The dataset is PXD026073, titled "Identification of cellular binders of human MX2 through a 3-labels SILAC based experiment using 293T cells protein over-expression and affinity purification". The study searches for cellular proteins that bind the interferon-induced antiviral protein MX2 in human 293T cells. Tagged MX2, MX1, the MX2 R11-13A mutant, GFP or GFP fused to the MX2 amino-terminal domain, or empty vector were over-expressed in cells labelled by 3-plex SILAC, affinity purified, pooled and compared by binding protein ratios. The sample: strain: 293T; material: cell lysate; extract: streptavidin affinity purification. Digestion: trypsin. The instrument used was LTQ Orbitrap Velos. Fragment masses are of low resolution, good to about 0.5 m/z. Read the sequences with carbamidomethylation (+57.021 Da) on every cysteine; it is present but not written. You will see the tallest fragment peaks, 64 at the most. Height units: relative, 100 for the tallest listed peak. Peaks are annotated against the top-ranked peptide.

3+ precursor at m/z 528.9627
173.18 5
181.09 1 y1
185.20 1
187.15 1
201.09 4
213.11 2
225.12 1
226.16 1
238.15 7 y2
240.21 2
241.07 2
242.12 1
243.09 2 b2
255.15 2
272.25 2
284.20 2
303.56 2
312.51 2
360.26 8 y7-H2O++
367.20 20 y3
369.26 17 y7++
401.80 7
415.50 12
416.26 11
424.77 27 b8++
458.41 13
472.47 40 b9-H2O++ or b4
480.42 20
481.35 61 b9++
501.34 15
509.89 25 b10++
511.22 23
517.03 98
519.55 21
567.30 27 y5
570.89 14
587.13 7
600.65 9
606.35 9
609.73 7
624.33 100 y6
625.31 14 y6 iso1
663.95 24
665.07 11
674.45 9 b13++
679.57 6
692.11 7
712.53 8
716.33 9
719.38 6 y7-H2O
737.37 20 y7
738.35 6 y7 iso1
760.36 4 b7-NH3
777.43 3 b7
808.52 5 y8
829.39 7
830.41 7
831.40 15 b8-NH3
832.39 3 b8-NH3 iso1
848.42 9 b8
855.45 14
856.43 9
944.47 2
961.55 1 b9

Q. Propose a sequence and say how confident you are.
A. QNK(+4)PTGFALGSIEGR(+6) (0.99)